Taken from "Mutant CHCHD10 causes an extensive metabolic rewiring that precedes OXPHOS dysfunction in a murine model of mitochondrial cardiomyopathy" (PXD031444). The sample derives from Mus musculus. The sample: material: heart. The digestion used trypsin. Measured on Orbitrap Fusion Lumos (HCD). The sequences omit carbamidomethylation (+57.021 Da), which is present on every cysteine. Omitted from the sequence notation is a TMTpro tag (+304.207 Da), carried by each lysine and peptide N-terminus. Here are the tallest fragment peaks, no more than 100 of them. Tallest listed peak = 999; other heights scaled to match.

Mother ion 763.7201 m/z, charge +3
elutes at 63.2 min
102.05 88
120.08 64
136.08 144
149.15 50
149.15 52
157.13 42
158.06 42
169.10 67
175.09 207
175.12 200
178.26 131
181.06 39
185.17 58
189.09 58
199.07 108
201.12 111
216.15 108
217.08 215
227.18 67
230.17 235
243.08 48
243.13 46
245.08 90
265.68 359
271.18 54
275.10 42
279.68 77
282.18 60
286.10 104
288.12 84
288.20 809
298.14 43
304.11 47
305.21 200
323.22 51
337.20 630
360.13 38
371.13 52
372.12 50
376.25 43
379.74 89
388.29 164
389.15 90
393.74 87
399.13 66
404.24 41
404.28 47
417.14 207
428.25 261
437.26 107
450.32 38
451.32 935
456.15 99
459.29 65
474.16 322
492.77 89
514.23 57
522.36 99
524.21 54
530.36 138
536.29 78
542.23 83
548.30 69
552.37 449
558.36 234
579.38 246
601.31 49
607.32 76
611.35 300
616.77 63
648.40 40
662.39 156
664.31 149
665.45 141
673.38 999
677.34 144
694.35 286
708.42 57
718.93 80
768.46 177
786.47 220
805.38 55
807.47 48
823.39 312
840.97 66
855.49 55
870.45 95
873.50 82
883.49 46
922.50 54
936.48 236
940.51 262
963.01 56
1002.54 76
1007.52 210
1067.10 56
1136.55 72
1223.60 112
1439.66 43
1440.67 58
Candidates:
#1 M(ox)AVDISESEAIESGFDIR	fairly high
Mods: oxidation on M1
Monoisotopic mass: 2288.1167 Da
Explained intensity: 32%
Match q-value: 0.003
Taxon: Mus musculus
Order not fixed by the main ion series: M1-I5, S6-E7, G14-D16
Identified fragments: {"102.05": "imm(E)", "120.08": "imm(F)", "175.12": "y1", "271.18": "y2-NH3", "288.20": "y2", "305.21": "tag ion", "459.29": "b2-CH4SO", "558.36": "b3-CH4SO", "607.32": "y5", "673.38": "b4-CH4SO", "694.35": "y6", "786.47": "b5-CH4SO", "805.38": "y7-H2O", "823.39": "y7", "873.50": "b6-CH4SO", "936.48": "y8", "1002.54": "b7-CH4SO", "1007.52": "y9", "1136.55": "y10", "1223.60": "y11", "1439.66": "y13", "1440.67": "y13 isotope"}